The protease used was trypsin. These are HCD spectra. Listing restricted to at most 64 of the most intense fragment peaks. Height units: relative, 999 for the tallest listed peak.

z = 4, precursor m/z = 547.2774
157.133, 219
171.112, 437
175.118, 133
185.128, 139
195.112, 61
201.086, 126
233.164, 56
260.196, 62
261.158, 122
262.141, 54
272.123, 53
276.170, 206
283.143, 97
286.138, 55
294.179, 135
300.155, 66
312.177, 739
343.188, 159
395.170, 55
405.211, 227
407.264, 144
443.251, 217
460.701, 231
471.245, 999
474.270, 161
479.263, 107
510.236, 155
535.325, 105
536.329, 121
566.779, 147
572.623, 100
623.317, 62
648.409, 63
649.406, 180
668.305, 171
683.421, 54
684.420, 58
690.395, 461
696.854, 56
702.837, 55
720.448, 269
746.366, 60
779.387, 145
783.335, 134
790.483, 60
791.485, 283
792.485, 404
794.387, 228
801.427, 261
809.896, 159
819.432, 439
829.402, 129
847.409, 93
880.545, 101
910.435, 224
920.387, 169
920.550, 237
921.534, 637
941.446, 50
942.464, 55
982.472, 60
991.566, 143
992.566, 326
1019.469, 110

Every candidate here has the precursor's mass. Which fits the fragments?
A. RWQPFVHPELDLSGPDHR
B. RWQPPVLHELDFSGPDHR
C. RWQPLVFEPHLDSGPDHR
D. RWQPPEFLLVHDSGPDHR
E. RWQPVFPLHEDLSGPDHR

Option: D; peptide: RWQPPEFLLVHDSGPDHR.

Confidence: high
Annotation:
ion	m/z
y1+	175.118
y2+	312.177
b2+	343.188
a3+	443.251
y8++	460.701
b3+	471.245
y9++	510.236
y10++	566.779
y15+++	572.623
y11++	623.317
y6+	668.305
y12++	696.854
y7+	783.335
b6+	794.387
y14++	809.896
y8+	920.387
b7+	941.446
y9+	1019.469